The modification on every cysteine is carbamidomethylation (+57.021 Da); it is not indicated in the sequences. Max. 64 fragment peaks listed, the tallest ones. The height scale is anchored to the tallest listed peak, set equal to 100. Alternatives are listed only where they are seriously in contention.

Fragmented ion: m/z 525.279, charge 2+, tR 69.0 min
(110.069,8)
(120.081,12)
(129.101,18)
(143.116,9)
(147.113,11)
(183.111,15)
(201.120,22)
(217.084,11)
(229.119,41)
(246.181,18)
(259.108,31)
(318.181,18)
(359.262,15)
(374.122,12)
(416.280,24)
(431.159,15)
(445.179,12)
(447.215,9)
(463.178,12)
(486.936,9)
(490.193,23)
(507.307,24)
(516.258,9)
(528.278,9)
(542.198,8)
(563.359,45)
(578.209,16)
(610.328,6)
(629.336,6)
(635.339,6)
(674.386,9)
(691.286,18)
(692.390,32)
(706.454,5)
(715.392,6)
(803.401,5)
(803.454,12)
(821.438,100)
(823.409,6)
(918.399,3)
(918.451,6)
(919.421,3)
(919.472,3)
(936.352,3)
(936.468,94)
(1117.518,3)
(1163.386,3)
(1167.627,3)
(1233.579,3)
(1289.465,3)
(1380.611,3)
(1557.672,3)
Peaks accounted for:
120.081	imm. F
129.101	y1-H2O
147.113	y1
201.120	a2
229.119	b2
246.181	y2
318.181	int(FGI)
359.262	y3
416.280	y4
463.178	int(EEFG)
563.359	y5
674.386	y6-H2O
691.286	b6
692.390	y6
821.438	y7
918.451	y8-H2O
936.468	y8
Peptide candidates:
  LDEEFGIVK [99%]
Mods: none
Theoretical neutral mass: 1048.5441 Da
Bond coverage: 8 of 8
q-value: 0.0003
Neutral mass: 1048.543 Da
Termini: one end was not made by the enzyme

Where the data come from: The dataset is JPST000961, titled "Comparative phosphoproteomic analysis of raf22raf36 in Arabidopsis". The sample derives from Arabidopsis thaliana. Phosphopeptide-enriched protein digests from Arabidopsis plants analysed by LC-MS/MS on a TripleTOF 5600. The proteins were cleaved with trypsin. The instrument in this experiment was TripleTOF 5600.